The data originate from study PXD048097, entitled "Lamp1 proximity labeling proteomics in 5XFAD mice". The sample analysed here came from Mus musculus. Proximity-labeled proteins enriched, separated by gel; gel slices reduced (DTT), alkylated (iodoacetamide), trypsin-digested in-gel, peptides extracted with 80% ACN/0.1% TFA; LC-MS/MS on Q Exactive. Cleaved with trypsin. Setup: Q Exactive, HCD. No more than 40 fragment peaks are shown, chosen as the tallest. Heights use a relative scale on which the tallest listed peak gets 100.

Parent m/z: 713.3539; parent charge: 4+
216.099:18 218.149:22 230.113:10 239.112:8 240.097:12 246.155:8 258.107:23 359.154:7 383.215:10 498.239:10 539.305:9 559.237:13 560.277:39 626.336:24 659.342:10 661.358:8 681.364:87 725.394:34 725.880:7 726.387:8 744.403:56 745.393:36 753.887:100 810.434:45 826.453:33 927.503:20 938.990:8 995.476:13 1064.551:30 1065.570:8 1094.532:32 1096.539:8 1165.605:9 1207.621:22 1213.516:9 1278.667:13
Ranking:
1. SVTNEDVTQEQLGGAK[+27.9949]THTTVSGVAHR | 40%
2. something unlisted | 60%
Assigned peaks:
  216.099 int. TN
  230.113 int. TQ
  239.112 int. TH
  240.097 int. QE-H2O
  258.107 int. QE
  359.154 int. TQE
  383.215 y3
  539.305 y5
  626.336 y6
  661.358 y12^2+
  725.394 y7
  753.887 y15^2+
  810.434 y16^2+
  826.453 y8
  927.503 y9
  938.990 y18^2+
  1064.551 y10
  1165.605 y11
  1213.516 b11-H2O